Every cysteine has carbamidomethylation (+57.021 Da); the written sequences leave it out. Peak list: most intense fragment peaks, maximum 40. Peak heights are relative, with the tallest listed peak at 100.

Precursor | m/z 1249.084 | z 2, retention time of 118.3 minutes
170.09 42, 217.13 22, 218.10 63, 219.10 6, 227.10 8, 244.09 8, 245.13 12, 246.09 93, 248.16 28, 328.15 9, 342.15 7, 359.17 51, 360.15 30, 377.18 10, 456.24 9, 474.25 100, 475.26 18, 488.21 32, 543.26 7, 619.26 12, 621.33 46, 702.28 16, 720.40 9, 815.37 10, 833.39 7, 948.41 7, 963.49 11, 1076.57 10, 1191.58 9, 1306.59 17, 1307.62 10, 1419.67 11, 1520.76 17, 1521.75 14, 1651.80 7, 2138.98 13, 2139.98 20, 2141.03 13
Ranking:
* NMIPFDQMTIDDLNEVFPETK, confident
Monoisotopic mass: 2496.1553 Da | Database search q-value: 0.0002 | Protein match: ATP synthase peripheral stalk subunit d, mitochondrial (Atp5pd, P31399) | Protein positions: 124-144 | Residues whose order the peaks leave open: N1-M2, P4-Q7, N14-E15, P18-E19, T20-K21
Fragment assignments: 217.13 = int. PF-CO, 218.10 = a2, 227.10 = int. PE, 244.09 = int. DQ, 245.13 = int. PF, 246.09 = b2, 248.16 = y2, 328.15 = int. PET, 342.15 = b3-NH3, 359.17 = b3, 360.15 = int. PFD, 456.24 = y4-H2O, 474.25 = y4, 621.33 = y5, 720.40 = y6, 963.49 = y8, 1076.57 = y9, 1191.58 = b10, 1306.59 = b11, 1419.67 = y12, 1520.76 = y13, 1651.80 = y14, 2138.98 = y18, 2139.98 = y18 isotope

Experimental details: The sample derives from Rattus norvegicus. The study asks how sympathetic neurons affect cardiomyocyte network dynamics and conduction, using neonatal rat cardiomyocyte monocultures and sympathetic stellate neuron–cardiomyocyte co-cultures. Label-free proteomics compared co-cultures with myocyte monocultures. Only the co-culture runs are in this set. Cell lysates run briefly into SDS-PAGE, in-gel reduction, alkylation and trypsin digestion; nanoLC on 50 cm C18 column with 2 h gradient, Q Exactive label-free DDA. Experimental condition: material: neonatal cardiomyocyte and sympathetic neuron co-culture cells; treatment: co-culture with sympathetic stellate neurons. Cleavage enzyme: trypsin. Data acquired on Q Exactive.